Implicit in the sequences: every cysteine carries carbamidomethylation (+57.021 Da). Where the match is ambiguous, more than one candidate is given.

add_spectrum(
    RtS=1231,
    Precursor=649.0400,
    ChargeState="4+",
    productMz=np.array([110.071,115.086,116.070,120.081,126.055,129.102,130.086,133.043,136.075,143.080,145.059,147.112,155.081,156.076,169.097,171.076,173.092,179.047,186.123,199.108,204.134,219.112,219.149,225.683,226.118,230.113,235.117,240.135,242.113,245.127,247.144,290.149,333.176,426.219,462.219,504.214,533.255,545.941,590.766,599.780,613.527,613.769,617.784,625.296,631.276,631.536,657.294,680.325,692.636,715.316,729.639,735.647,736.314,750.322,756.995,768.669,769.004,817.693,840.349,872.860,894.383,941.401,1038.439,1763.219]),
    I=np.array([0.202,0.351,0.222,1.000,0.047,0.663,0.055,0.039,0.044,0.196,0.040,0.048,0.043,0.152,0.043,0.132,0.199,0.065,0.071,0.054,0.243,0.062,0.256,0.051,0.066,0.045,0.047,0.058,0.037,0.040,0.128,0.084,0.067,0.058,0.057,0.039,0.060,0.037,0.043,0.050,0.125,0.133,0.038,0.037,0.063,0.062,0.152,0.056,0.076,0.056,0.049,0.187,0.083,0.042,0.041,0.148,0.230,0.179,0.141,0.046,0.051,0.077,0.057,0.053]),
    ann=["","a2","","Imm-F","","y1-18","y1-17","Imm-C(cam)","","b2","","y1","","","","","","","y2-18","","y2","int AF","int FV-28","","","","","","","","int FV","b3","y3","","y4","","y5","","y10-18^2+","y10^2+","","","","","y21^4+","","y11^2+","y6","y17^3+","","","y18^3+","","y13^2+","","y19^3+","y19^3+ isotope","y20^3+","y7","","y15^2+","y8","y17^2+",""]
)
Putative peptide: AAFVEKCCKADDKETCFAEEGK
Confidence: firm
Mods: only the fixed ones; Chemical formula: C108H169N29O39S3; Monoisotopic mass: 2592.1295 Da; Precursor mass error: +0.6 ppm; Source protein: Albumin (ALB, P02768); Protein positions: 576-597; Species: Homo sapiens; Precursor neutral mass: 2592.131 Da; Order not shown by the fragments: K6-C7, C8-K9, A10-D11, K13-E14

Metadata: Species of origin: Homo sapiens. The study characterises the normal human urinary proteome and endogenous peptidome as a reference for biomarker discovery. Urine from six healthy individuals was separated by ultrafiltration into a protein fraction and an endogenous peptide fraction, which were each fractionated and analysed by LC-MS/MS in duplicate injections. The sample: material: urine; clinical group: healthy; extract: endogenous peptide fraction (ultrafiltrate); fraction: fraction 7-9; method: LC-MS/MS, Q Exactive. The fragmentation method was HCD.